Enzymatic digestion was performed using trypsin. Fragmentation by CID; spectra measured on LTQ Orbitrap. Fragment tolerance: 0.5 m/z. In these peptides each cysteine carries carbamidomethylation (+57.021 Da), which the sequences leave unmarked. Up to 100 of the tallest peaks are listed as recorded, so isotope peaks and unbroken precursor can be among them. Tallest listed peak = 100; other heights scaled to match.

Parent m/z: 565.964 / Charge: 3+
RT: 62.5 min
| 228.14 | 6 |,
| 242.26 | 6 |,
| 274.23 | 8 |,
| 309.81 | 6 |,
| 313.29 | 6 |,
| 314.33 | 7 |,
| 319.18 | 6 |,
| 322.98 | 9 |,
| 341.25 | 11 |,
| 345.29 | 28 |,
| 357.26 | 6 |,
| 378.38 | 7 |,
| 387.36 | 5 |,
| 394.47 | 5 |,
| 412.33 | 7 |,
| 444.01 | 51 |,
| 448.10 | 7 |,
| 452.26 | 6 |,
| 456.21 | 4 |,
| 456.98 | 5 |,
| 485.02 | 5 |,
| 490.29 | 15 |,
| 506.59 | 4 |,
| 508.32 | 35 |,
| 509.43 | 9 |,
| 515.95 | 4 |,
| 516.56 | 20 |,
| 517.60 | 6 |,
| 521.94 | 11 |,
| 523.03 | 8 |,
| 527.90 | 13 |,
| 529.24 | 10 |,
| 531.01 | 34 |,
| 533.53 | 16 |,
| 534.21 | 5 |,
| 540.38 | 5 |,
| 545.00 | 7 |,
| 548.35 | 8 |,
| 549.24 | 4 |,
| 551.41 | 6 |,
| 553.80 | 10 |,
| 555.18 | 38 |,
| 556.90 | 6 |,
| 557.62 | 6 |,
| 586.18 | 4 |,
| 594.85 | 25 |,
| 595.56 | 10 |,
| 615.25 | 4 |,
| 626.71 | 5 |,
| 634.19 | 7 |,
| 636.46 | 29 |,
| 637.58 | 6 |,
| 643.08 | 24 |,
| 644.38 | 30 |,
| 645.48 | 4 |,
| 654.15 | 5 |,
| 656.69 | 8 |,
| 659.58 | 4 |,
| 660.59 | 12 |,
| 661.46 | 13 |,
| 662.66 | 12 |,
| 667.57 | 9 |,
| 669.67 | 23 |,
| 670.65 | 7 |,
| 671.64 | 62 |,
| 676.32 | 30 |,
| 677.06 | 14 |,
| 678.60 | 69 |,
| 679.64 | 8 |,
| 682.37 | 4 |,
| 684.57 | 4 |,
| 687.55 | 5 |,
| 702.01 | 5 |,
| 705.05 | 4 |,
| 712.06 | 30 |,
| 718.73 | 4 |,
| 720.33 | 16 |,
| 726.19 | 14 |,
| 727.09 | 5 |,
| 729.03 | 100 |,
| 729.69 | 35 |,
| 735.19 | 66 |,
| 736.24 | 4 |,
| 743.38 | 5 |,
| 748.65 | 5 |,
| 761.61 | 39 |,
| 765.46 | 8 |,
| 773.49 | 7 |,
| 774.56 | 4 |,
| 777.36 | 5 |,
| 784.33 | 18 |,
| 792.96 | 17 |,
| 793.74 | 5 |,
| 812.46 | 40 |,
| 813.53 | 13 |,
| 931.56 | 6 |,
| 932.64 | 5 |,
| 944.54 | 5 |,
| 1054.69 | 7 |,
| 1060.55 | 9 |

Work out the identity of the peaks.
678.60 y11++, 735.19 y12++, 761.61 b14++, 508.32 y4+, 531.01 b10++, 712.06 b13++, 676.32 b12++, 636.46 y5+, 345.29 y3+, 594.85 b11++, 643.08 y10++, 784.33 b8+, 490.29 y4-H2O+ or y12+++, 341.25 b4+, 521.94 b10-H2O++, 1060.55 b10+, 667.57 b12-H2O++, 509.43 y4+ isotope, 274.23 y2+, 765.46 y6+, 412.33 b5+, 228.14 b3+, 637.58 y5+ isotope, 931.56 b9+, 540.38 b6+, 932.64 b9+ isotope

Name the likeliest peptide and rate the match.
* GGILAKEDFEQYAVR (0.99)